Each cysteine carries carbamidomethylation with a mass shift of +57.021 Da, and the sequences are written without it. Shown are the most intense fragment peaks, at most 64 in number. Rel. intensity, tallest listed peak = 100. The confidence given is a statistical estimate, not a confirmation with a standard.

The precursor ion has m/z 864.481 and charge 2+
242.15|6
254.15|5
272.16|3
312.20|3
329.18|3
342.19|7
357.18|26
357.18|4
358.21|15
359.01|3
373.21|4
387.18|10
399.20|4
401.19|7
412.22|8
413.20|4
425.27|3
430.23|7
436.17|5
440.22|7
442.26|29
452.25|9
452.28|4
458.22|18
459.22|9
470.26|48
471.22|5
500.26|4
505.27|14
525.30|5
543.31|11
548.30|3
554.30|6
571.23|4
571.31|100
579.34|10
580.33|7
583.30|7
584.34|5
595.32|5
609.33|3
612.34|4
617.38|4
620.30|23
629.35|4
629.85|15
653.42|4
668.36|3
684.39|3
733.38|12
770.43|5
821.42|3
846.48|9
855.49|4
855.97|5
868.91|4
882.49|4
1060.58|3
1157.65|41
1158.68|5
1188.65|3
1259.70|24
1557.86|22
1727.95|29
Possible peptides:
* GIADITPLTLLDFPNK, 99%
Elemental formula: C80H130N18O24
Calculated mass: 1726.9505 Da
Neutral mass: 1726.947 Da
Fragment assignments: 358.21: y3 +PNK | 505.27: y4 +F | 620.30: y5 +D | 733.38: y6 +L | 846.48: y7 +L | 1157.65: y10 +PLT | 579.34: y10²⁺ | 629.85: y11²⁺ +T | 1557.86: y14 +ADI | 242.15: b3 +GIA | 357.18: b4 +D | 470.26: b5 +I | 571.31: b6 +T | 668.36: b7 +P | 882.49: b9 +LT | 770.43: y14-H2O²⁺ | 452.25: b5-H2O | 442.26: a5 | 543.31: a6 | 855.49: parent-H2O²⁺ | 855.97: parent-NH3²⁺ | 1727.95: parent

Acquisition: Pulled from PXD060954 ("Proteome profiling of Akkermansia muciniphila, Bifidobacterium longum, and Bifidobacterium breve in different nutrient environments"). The material is from Akkermansia muciniphila ATCC BAA-835. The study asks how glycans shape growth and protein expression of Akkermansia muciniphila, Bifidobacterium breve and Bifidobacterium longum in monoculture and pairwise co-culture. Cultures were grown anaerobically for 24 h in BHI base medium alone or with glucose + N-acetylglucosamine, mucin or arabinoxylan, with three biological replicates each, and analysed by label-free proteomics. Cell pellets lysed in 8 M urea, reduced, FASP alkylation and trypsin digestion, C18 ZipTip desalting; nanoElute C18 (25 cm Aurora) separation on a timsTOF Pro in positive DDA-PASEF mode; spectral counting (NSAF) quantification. Sample details: strain: ATCC BAA-835; treatment: monoculture; medium: BHI base medium; material: cell pellet; time: 24 h. The proteins were cleaved with trypsin. The measurements were made on timsTOF Pro.